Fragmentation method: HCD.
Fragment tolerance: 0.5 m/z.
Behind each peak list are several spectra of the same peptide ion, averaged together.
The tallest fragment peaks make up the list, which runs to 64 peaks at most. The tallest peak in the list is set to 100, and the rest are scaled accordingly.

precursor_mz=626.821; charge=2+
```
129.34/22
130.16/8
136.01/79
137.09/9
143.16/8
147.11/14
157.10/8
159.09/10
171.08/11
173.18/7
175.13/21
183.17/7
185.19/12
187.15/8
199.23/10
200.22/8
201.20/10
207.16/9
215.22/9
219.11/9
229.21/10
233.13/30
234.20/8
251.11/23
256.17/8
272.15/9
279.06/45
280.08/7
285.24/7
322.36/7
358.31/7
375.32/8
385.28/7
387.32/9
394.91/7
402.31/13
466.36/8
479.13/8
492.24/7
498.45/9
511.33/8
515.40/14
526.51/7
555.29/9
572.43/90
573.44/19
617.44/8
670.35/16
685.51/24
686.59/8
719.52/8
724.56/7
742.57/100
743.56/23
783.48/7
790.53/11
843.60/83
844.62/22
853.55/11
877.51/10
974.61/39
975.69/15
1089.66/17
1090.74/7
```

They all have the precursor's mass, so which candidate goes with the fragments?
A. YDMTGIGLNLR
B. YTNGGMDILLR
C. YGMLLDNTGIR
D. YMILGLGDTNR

A, YDMTGIGLNLR. For the b and y ions, the match counts are 11 for A, 2 for B, 3 for C and 2 for D.

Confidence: near certain
Annotated peaks:
m/z 157.10: y1-18
m/z 175.13: y1
m/z 251.11: a2
m/z 279.06: b2
m/z 385.28: y3-17
m/z 402.31: y3
m/z 498.45: y4-17
m/z 511.33: b4
m/z 515.40: y4
m/z 572.43: y5
m/z 573.44: y5 13C
m/z 685.51: y6
m/z 686.59: y6 13C
m/z 724.56: y7-18
m/z 742.57: y7
m/z 743.56: y7 13C
m/z 843.60: y8
m/z 844.62: y8 13C
m/z 974.61: y9
m/z 975.69: y9 13C
m/z 1089.66: y10
m/z 1090.74: y10 13C